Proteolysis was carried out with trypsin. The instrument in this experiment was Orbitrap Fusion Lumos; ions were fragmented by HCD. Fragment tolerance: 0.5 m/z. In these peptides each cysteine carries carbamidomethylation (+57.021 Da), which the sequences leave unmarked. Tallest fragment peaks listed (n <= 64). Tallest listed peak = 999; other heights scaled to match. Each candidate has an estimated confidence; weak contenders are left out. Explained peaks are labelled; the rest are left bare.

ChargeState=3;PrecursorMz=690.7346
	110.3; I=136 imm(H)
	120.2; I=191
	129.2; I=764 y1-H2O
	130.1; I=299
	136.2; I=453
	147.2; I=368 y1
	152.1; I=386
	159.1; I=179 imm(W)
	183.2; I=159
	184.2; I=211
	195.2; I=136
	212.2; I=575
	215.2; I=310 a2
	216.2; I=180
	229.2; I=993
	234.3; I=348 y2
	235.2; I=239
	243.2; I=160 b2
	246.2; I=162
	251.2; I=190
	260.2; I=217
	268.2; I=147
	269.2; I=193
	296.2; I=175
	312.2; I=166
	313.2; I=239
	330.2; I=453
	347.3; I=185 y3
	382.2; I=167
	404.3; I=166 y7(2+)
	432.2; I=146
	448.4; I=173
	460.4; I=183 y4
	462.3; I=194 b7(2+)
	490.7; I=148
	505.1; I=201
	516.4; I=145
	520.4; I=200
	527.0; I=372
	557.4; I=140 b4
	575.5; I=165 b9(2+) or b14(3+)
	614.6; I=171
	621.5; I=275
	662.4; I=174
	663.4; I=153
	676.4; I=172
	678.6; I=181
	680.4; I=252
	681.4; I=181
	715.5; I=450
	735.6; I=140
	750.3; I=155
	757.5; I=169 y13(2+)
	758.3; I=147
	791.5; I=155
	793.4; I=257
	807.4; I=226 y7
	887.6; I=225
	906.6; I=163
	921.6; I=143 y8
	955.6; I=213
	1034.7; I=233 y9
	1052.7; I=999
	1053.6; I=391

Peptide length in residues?
17 amino acid residues.

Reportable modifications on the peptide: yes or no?
None to report.

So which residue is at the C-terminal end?
K, that is, lysine.

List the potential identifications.
LEKWQTHLINPHIILSK (confidence 0.99)